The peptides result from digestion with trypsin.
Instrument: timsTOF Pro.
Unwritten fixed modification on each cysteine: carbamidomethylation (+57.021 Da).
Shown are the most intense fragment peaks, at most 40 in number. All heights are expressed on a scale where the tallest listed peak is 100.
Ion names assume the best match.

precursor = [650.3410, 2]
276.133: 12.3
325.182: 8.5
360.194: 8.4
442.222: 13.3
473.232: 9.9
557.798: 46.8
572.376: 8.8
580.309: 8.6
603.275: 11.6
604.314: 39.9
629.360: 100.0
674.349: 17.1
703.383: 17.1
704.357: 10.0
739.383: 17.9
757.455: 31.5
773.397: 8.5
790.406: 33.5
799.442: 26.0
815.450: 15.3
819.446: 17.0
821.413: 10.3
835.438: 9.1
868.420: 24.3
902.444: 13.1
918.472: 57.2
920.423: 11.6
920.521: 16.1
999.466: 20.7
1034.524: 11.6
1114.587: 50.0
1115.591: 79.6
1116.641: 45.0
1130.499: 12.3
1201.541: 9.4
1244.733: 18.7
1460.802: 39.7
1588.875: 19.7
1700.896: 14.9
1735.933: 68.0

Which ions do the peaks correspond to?
y4 604.31
y5 703.38
y6 790.41
y7 918.47
y9 1114.59
y9 2+ 557.80
y6-NH3 773.40
int(PVQSVY) 674.35

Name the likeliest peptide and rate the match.
GQPVQSVYFFK (prob. 99%)